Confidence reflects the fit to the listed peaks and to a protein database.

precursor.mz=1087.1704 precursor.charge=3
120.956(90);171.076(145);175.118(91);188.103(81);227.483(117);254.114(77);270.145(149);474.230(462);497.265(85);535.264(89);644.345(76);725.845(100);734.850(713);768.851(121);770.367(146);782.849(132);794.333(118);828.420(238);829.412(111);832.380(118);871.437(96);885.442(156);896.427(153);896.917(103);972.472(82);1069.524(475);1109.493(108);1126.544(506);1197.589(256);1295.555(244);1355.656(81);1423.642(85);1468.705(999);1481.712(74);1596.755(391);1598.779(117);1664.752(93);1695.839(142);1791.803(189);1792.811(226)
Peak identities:
1468.705 y(16)
734.850 y(16)++
1126.544 y(12)
1069.524 y(11)
474.230 y(4)
1596.755 y(18)
1197.589 y(13)
1295.555 b(14)
828.420 y(8)
1792.811 b(20) 13C
1791.803 b(20)
885.442 y(9)
896.427 b(20)++
270.145 int. P(ox)GV
770.367 y(17)++
171.076 b(2)
1695.839 y(19)
782.849 b(17)++
832.380 b(18)++
1109.493 b(12)
725.845 y(16)-H2O++
175.118 y(1)
535.264 y(11)++
972.472 y(10)
1355.656 y(15)
644.345 y(6)
Interpretation: GP(ox)SGPP(ox)GP(ox)DGNKGEP(ox)GVVGAP(ox)GTAGPSGPSGLP(ox)GER - very low; else GP(ox)SGP(ox)P(ox)GPDGNKGEP(ox)GVVGAP(ox)GTAGPSGPSGLP(ox)GER - very low
The doubt is over which residue is modified.

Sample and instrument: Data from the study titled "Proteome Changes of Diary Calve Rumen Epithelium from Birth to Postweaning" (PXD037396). Sample origin: Bos taurus. The sample: strain: Holstein; material: rumen epithelium. Enzyme: trypsin. Spectra were acquired by HCD fragmentation; the instrument was Q Exactive HF.